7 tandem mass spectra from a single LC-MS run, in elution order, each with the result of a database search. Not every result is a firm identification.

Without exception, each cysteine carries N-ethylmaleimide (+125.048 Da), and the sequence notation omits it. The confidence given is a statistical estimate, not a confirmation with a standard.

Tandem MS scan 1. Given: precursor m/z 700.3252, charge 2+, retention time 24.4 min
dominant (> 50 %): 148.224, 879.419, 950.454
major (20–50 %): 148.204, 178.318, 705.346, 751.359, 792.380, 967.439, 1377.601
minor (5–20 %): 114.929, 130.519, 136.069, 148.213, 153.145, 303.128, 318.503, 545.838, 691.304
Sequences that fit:
1. STNFASSASSTPSR: 90%
Fragment annotation: 950.45 = y10, 879.42 = y9, 792.38 = y8, 705.35 = y7, 303.13 = b3, 691.30 = precursor-H2O²⁺

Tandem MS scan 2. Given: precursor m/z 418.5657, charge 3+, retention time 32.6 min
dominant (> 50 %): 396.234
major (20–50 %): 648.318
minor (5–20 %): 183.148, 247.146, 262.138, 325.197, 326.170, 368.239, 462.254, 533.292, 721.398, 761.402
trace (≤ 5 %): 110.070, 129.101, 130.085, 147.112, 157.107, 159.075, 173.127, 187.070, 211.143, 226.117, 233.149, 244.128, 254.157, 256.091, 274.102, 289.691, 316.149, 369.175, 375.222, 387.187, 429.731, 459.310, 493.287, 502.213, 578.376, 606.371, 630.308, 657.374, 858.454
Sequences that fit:
1. RPAAPIDASIDK: 99%
Fragment annotation: 396.23 = b4, 648.32 = y6, 368.24 = a4, 262.14 = y2, 533.29 = y5, 247.15 = b5²⁺, 462.25 = y4, 721.40 = b7, 325.20 = b3, 761.40 = y7, 183.15 = int PI-CO, 326.17 = int PID, 274.10 = int DAS, 429.73 = y8²⁺, 375.22 = y3, 606.37 = b6, 147.11 = y1, 493.29 = b5, 578.38 = a6, 159.08 = int AS, 256.09 = int DAS-H2O, 630.31 = y6-H2O, 129.10 = y1-H2O, 316.15 = y6-NH3²⁺, 130.09 = y1-NH3, 187.07 = int DA, 387.19 = int IDAS, 858.45 = y8, 244.13 = y2-H2O, 254.16 = b2, 211.14 = int PI

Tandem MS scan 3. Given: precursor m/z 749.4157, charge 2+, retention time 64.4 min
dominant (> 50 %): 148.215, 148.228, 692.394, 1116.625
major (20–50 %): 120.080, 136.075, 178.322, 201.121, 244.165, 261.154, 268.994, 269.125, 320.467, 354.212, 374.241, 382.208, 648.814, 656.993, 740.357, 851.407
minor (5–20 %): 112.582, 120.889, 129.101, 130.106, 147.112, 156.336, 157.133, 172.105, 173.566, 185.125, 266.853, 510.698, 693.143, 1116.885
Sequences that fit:
1. GGPGISQSDLLVINK: 90%
Fragment annotation: 1116.63 = y10, 692.39 = y13²⁺, 354.21 = a5, 261.15 = y2, 382.21 = b5, 269.13 = b4, 374.24 = y3, 147.11 = y1, 129.10 = y1-H2O

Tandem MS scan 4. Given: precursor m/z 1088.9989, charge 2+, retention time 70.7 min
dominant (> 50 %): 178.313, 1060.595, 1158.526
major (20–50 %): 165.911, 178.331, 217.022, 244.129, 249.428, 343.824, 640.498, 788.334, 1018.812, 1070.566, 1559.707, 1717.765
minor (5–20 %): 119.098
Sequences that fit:
1. GTGLMSATNSVAEGIEAQGCR: 60%
Fragment annotation: 1158.53 = y10, 1559.71 = y14, 788.33 = y6, 1717.77 = y16

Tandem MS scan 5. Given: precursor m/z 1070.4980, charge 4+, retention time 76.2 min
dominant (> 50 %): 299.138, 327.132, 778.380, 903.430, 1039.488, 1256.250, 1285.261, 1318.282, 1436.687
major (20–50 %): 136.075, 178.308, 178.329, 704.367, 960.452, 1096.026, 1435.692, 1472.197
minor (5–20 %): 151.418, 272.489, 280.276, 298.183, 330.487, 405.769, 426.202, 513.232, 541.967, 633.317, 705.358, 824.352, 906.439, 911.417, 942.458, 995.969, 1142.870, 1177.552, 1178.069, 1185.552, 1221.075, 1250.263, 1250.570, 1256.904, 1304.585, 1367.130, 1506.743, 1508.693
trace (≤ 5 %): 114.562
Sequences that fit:
1. YYVSPDQFAQHPLYESYLSANPSLGFSSSHQPGSAQYR: 90%
Fragment annotation: 1285.26 = y35³⁺, 299.14 = a2, 327.13 = b2, 1256.25 = y34³⁺, 1318.28 = y36³⁺, 903.43 = y17²⁺, 778.38 = y7, 1039.49 = y20²⁺, 136.08 = immonium Y, 1472.20 = y27²⁺, 960.45 = y18²⁺, 1096.03 = y21²⁺, 1142.87 = y31³⁺, 906.44 = y8, 513.23 = b4, 1221.08 = y23²⁺, 426.20 = b3, 995.97 = y19²⁺, 1367.13 = y25²⁺, 1304.59 = y12, 1177.55 = y22²⁺, 1185.55 = y32³⁺, 1508.69 = y14

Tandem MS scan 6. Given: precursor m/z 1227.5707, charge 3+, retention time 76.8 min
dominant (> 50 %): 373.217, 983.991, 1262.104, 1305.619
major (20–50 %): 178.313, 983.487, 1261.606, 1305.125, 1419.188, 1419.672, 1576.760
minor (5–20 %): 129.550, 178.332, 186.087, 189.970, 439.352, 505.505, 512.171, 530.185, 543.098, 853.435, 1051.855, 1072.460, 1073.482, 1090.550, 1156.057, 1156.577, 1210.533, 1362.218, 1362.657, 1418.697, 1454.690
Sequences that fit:
1. NADNDPFANISPDMNVPYPTNGAAPRPDQLDPTR: 60%
Fragment annotation: 1262.10 = y23²⁺ iso1, 983.99 = y18²⁺ iso1, 373.22 = y3, 983.49 = y18²⁺, 1305.13 = y24²⁺, 1261.61 = y23²⁺, 1419.19 = y26²⁺ iso1, 853.44 = y16²⁺, 1072.46 = b10, 530.19 = b5, 1418.70 = y26²⁺, 512.17 = b5-H2O, 186.09 = b2

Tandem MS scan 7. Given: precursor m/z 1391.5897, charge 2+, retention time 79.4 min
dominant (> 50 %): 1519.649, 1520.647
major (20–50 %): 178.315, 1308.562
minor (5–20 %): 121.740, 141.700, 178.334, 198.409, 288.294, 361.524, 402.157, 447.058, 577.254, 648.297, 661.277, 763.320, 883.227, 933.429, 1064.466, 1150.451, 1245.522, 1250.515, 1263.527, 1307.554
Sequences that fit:
1. DANTSTATDSEGIPDGWMGLDAGEESR: 90%
Fragment annotation: 1520.65 = y14 iso1, 1519.65 = y14, 1308.56 = y12 iso1, 648.30 = y6, 933.43 = y9, 1245.52 = b13-H2O, 1307.55 = y12, 1064.47 = y10, 1263.53 = b13, 763.32 = y7, 577.25 = y5, 1150.45 = b12, 402.16 = b4, 661.28 = b7

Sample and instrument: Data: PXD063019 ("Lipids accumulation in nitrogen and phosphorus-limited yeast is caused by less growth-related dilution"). The study covers Yarrowia lipolytica and Rhodotorula toruloides. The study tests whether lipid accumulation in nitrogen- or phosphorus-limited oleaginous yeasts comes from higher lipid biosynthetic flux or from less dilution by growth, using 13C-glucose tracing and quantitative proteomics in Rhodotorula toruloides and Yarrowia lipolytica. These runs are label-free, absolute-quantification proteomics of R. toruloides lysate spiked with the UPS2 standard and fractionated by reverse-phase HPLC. Sample details: strain: IFO0880; material: cells; method: label-free data-dependent acquisition, Orbitrap Fusion Lumos. Peptides were produced with trypsin as the protease. Fragmentation = HCD.